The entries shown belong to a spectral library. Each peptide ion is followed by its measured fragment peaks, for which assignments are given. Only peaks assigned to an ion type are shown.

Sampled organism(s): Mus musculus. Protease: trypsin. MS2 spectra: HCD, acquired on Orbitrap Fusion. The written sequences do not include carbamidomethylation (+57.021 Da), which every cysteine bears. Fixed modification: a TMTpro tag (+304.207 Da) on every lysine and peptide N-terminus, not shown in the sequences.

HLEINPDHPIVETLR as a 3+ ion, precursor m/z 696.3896
1290.68 / 4.5 <y11>
1176.64 / 16.7 <y10>
1123.61 / 16.1 <b7>
964.56 / 30.6 <y8>
911.53 / 21.1 <b5>
827.50 / 100.0 <y7>
810.48 / 4.1 <y7-NH3>
797.49 / 12.5 <b4>
730.45 / 10.4 <y6>
690.72 / 3.6 <prec-NH3^3>
684.40 / 28.6 <b3>
630.84 / 7.7 <b8^2>
617.36 / 10.9 <y5>
588.82 / 4.2 <y10^2>
562.31 / 5.5 <b7^2>
555.36 / 11.4 <b2>
518.29 / 5.0 <y4>
482.78 / 5.3 <y8^2>
473.78 / 8.3 <y8-H2O^2>
456.27 / 14.7 <b5^2>
442.27 / 32.3 <b1>
414.28 / 6.9 <a1>
399.25 / 5.9 <b4^2>
389.25 / 8.5 <y3>
350.15 / 5.2 <internal PDH>
342.70 / 38.3 <b3^2>
305.22 / 5.1 <tag ion>
278.18 / 9.4 <b2^2>
221.64 / 7.8 <b1^2>
211.14 / 7.6 <internal PI>
183.15 / 7.8 <internal PI-CO>
175.12 / 12.0 <y1>
110.07 / 38.5 <H immonium>
How sure: 99%